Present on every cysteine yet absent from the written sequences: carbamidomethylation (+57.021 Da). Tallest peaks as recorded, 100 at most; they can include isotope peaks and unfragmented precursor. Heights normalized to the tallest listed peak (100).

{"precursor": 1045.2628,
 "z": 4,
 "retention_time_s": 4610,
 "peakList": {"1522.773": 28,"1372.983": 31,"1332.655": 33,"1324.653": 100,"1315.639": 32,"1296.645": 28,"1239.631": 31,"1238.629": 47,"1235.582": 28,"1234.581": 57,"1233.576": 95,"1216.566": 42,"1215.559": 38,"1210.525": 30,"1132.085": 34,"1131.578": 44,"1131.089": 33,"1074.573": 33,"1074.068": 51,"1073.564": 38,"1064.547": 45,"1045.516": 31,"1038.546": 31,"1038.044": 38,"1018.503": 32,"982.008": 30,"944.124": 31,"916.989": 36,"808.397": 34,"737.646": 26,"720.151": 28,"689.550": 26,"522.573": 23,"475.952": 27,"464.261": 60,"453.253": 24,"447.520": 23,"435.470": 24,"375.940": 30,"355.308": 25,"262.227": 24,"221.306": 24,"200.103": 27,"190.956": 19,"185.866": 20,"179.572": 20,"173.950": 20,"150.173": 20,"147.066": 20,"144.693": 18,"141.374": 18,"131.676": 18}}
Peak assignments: 464.261: y4, 808.397: y7, 916.989: y16(2+), 1038.044: y18(2+), 1038.546: y18(2+) isotope, 1064.547: y9, 1073.564: y19(2+), 1074.068: y19(2+) isotope, 1074.573: y19(2+) 2nd isotope, 1131.089: y20(2+), 1215.559: b12-18, 1216.566: b12-17, 1233.576: b12, 1234.581: b12 isotope, 1235.582: b12 2nd isotope, 1315.639: b13-17, 1332.655: b13
Interpretation: [-17.0265]-QVIDDAAAHLSEVAQGDDVDAIEQAIKNVDKQTQDFAAR
ID confidence: uncertain, 60%

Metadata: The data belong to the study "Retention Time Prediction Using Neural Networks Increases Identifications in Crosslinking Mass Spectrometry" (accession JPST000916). Species: Escherichia coli. The sample: material: Fanconi anaemia monoubiquitin ligase complex; extract: SCX fractionation; fraction: SCX 17. Protease for the digest: trypsin. The mass spectrometer used for acquisition was Q Exactive.